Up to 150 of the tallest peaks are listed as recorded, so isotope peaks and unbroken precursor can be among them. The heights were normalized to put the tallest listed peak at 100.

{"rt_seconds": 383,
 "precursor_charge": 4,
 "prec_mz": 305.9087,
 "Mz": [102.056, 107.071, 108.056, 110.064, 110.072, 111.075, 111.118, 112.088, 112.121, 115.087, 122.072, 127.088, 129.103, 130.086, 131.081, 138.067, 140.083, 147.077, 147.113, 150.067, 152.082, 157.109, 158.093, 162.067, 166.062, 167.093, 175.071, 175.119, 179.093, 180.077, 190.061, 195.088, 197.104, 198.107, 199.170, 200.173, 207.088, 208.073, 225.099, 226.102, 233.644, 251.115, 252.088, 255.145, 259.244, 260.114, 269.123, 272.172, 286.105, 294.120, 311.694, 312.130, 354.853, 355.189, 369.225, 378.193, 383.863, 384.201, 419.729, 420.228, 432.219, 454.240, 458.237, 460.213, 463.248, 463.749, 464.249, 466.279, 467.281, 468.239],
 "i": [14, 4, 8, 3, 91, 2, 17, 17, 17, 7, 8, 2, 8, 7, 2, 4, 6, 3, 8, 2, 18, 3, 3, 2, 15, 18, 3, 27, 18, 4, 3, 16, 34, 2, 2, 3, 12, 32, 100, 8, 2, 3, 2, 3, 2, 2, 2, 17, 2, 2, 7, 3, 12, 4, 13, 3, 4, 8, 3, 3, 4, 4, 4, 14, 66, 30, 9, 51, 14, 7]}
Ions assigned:
- 175.119: y1
- 272.172: y2
- 369.225: y3
- 466.279: y4
- 233.644: y4²⁺
- 311.694: y5²⁺
- 419.729: y7²⁺
- 463.248: y8²⁺
- 354.853: y9³⁺
- 383.863: y10³⁺
- 157.109: y1-H2O
- 158.093: y1-NH3
- 255.145: y2-NH3
- 454.240: y8-H2O²⁺
- 131.081: a2
- 294.120: internal SHS-H2O
- 312.130: internal SHS
- 460.213: internal SSER
- 102.056: E immonium
- 110.072: H immonium
- 112.088: R-NH3 immonium
- 111.075: H immonium+i
- 355.189: y9³⁺+i
- 420.228: y7²⁺+i
- 463.749: y8²⁺+i
- 464.249: y8²⁺+2i
- 467.281: y4+i
Proposed sequence: ASHSSERPPPR (confidence 99%)
Formula: C50H81N19O17
Precursor error: -0.1 ppm
Matched intensity: 49%
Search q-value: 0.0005
Protein: Protein transport protein Sec16A (SEC16A, O15027)
Protein's organism: Homo sapiens
Measured neutral mass: 1219.606 Da
Stretches of unproven order: S5-E6

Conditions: The sample under study is from Homo sapiens. Experimental condition: strain: HEK293T; material: cell lysate; genotype: transient expression of GFP-TLNRD1; treatment: GFP-TLNRD1 bait; medium: DMEM with 10% fetal bovine serum; extract: GFP-Trap pulldown. The peptides result from digestion with trypsin. The instrument in this experiment was Orbitrap Fusion Lumos; ions were fragmented by HCD.